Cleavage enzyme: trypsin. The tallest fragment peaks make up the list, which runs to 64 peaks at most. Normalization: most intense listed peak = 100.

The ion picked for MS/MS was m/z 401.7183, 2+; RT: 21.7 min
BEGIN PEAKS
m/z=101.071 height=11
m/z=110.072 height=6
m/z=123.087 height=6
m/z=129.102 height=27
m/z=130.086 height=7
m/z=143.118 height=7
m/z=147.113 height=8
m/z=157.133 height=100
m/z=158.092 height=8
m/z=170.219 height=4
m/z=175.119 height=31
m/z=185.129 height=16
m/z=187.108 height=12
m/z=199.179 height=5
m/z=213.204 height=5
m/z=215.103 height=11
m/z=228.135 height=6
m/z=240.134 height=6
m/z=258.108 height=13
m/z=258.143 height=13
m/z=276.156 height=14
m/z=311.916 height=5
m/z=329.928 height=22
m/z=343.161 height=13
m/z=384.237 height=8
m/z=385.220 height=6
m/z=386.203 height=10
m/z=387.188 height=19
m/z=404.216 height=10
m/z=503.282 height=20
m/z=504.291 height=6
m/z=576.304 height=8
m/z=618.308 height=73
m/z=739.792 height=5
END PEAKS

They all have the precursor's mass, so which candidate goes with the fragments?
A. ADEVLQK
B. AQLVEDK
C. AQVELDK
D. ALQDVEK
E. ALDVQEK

Candidate E: ALDVQEK. Ion types: b and y; matched: 1 for A, 1 for B, 1 for C, 4 for D and 6 for E.

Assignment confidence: 98%
Fragment assignments:
* 101.071 = imm Q
* 129.102 = y1-H2O
* 130.086 = y1-NH3
* 147.113 = y1
* 157.133 = a2
* 185.129 = b2
* 187.108 = int DV-CO
* 215.103 = int DV
* 228.135 = int VQ
* 258.108 = int QE
* 258.143 = y2-H2O
* 276.156 = y2
* 343.161 = int DVQ
* 386.203 = y3-H2O
* 387.188 = y3-NH3
* 404.216 = y3
* 503.282 = y4
* 618.308 = y5